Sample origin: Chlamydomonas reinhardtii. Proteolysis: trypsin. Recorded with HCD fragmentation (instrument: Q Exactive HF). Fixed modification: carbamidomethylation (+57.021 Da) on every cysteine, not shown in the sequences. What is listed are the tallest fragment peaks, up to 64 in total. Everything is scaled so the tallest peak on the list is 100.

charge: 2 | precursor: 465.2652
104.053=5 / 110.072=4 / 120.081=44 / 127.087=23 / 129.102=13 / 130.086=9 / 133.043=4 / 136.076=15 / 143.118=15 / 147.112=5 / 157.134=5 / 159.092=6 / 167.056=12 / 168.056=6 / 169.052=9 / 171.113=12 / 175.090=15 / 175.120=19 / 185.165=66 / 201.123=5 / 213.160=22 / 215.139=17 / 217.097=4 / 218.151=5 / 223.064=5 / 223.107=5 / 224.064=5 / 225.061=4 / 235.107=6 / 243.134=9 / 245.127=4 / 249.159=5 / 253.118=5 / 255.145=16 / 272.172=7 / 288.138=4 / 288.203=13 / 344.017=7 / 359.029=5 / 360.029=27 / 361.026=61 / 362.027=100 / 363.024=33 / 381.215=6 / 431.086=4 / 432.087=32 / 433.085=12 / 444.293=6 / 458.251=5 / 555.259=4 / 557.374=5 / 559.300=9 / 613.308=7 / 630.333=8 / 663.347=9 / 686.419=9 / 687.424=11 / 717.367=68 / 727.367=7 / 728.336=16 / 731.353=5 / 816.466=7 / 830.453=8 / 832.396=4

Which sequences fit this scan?
VLSATWPR
Confidence in the match: high

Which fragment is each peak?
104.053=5 ? / 110.072=4 ? / 120.081=44 ? / 127.087=23 ? / 129.102=13 ? / 130.086=9 ? / 133.043=4 ? / 136.076=15 ? / 143.118=15 ? / 147.112=5 ? / 157.134=5 ? / 159.092=6 Imm-W / 167.056=12 ? / 168.056=6 ? / 169.052=9 ? / 171.113=12 ? / 175.090=15 ? / 175.120=19 y1 / 185.165=66 a2 / 201.123=5 ? / 213.160=22 b2 / 215.139=17 ? / 217.097=4 ? / 218.151=5 ? / 223.064=5 ? / 223.107=5 ? / 224.064=5 ? / 225.061=4 ? / 235.107=6 ? / 243.134=9 ? / 245.127=4 ? / 249.159=5 ? / 253.118=5 ? / 255.145=16 y2-NH3 / 272.172=7 y2 / 288.138=4 ? / 288.203=13 ? / 344.017=7 ? / 359.029=5 ? / 360.029=27 ? / 361.026=61 ? / 362.027=100 ? / 363.024=33 ? / 381.215=6 ? / 431.086=4 ? / 432.087=32 ? / 433.085=12 ? / 444.293=6 ? / 458.251=5 y3 / 555.259=4 ? / 557.374=5 ? / 559.300=9 y4 / 613.308=7 y5-NH3 / 630.333=8 y5 / 663.347=9 ? / 686.419=9 ? / 687.424=11 ? / 717.367=68 y6 / 727.367=7 ? / 728.336=16 ? / 731.353=5 ? / 816.466=7 ? / 830.453=8 y7 / 832.396=4 ?